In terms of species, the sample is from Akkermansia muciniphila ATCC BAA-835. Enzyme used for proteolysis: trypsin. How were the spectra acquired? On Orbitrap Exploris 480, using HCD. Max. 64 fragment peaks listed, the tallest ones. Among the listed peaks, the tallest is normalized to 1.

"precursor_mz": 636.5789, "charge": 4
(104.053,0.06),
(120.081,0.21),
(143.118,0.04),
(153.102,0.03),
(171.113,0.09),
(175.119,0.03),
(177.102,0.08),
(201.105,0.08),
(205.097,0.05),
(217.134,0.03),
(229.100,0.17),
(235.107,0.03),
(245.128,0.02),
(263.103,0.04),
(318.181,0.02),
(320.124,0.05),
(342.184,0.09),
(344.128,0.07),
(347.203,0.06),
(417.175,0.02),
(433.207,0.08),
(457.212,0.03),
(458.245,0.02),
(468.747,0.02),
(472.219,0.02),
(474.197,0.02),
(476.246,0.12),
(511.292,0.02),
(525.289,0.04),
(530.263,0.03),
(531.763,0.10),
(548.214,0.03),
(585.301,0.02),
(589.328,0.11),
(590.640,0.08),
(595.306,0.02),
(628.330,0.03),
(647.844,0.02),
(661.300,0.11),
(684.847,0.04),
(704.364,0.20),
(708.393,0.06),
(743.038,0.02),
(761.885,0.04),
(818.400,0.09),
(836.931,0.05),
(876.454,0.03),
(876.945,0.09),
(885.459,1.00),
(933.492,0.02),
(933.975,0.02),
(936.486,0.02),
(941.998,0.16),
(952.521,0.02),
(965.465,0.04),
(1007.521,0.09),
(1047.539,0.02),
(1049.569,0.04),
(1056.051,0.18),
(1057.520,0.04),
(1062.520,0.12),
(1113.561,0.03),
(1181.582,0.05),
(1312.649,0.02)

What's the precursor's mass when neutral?
Result 2542.286 Da; calc: (m/z − 1.00728) × 4.

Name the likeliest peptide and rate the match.
IGFDPMLPGFRHLPFNDLETAR
ID confidence: very high, 99%
Other contenders: none

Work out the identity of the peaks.
* 104.053 = imm M
* 120.081 = imm F
* 143.118 = a2
* 153.102 = b2-H2O
* 171.113 = b2
* 175.119 = y1
* 177.102 = int(GF-CO)
* 201.105 = int(PM-CO)
* 205.097 = int(GF)
* 217.134 = int(PF-CO)
* 229.100 = int(PM)
* 235.107 = int(FD-CO)
* 245.128 = int(PF)
* 263.103 = int(FD)
* 318.181 = b3
* 320.124 = int(GFD)
* 342.184 = int(PML)
* 344.128 = int(DPM)
* 347.203 = y3
* 417.175 = int(GFDP)
* 433.207 = b4
* 457.212 = int(DPML)
* 474.197 = int(PFND)
* 476.246 = y4
* 530.263 = b5
* 531.763 = y9²⁺
* 589.328 = y5
* 590.640 = y15³⁺
* 595.306 = int(PGFRH)
* 628.330 = y16³⁺
* 661.300 = b6
* 684.847 = b12²⁺
* 708.393 = int(PGFRHL)
* 818.400 = y7
* 836.931 = y14²⁺
* 876.454 = y15-H2O²⁺
* 876.945 = y15-NH3²⁺
* 885.459 = y15²⁺
* 933.492 = y16-NH3²⁺
* 941.998 = y16²⁺
* 965.465 = y8
* 1007.521 = y17²⁺
* 1047.539 = y18-NH3²⁺
* 1056.051 = y18²⁺
* 1057.520 = b10-H2O
* 1062.520 = y9
* 1113.561 = y19²⁺

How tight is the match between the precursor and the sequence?
m/z (calc) = 636.5771; error = +2.9 ppm.

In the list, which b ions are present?
b2, b3, b4, b5, b6 and b12.